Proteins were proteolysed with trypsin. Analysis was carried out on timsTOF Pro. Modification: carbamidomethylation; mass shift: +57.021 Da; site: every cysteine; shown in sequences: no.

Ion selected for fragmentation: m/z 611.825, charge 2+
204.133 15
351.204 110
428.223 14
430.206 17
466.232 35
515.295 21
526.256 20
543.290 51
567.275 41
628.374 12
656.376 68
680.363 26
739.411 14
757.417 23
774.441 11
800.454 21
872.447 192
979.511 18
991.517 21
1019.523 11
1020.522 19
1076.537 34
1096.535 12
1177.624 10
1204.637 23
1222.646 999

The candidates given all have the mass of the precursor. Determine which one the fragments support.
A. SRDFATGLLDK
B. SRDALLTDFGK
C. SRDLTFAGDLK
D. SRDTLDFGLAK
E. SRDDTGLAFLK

(B)

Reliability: secure
Assignments:
mz,ion
204.133,y2+
351.204,y3+
430.206,b4+
466.232,y4+
515.295,a5+
526.256,b5-NH3+
543.290,b5+
567.275,y5+
656.376,b6+
680.363,y6+
739.411,b7-H2O+
757.417,b7+
872.447,b8+
979.511,y9+
991.517,a9+
1019.523,b9+
1076.537,b10+
1222.646,p+